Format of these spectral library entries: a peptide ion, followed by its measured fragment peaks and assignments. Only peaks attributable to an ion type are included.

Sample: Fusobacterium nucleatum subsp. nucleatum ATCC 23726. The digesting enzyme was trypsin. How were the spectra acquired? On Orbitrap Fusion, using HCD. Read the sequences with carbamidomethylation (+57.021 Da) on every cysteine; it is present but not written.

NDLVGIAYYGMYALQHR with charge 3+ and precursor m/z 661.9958
171.113 / 15% = internal GI, 175.119 / 21% = y1, 202.082 / 24% = a2, 207.113 / 17% = internal AY-CO, 230.077 / 72% = b2
235.108 / 23% = internal AY, 242.150 / 33% = internal LQ, 270.182 / 13% = internal LVG, 299.140 / 10% = internal YY-CO, 312.178 / 13% = y2
315.167 / 8% = a3, 325.151 / 6% = b3-H2O, 326.136 / 10% = b3-NH3, 327.134 / 6% = internal YY, 341.219 / 6% = internal VGIA
343.162 / 65% = b3, 352.133 / 5% = internal YGM, 384.157 / 7% = internal YYG, 405.213 / 7% = internal GIAY, 440.238 / 15% = y3
553.322 / 16% = y4, 624.359 / 29% = y5, 787.422 / 42% = y6, 918.463 / 19% = y7, 958.459 / 6% = y8-NH3
975.484 / 100% = y8, 1138.547 / 67% = y9, 1301.610 / 30% = y10, 1372.648 / 23% = y11
Confidence in the match: 99%

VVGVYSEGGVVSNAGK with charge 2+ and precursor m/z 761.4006
129.102 / 23% = y1-H2O, 136.076 / 33% = immonium Y, 147.113 / 5% = y1, 157.097 / 6% = internal VG, 171.149 / 66% = a2
199.144 / 50% = b2, 204.135 / 13% = y2, 214.119 / 4% = internal GGV, 223.108 / 3% = internal YS-CO, 233.093 / 5% = internal YS-H2O
235.145 / 6% = internal VY-CO, 251.103 / 6% = internal YS, 256.166 / 100% = b3, 263.139 / 4% = internal VY, 275.172 / 12% = y3
313.188 / 3% = internal GGVV, 320.161 / 10% = internal GVY, 327.240 / 30% = a4, 355.235 / 10% = b4, 372.189 / 9% = y4-NH3
389.215 / 16% = y4, 419.230 / 7% = internal VGVY, 458.237 / 4% = y5-H2O, 459.221 / 6% = y5-NH3, 476.248 / 49% = y5
558.290 / 4% = y6-NH3, 575.317 / 31% = y6, 674.384 / 5% = y7, 731.407 / 11% = y8, 771.401 / 4% = y9-NH3
788.428 / 38% = y9, 899.461 / 4% = y10-H2O, 917.471 / 17% = y10, 986.489 / 4% = y11-H2O, 1004.503 / 39% = y11
1149.556 / 4% = y12-H2O, 1150.544 / 4% = y12-NH3, 1167.566 / 42% = y12, 1323.657 / 15% = y14
Confidence in the match: 99%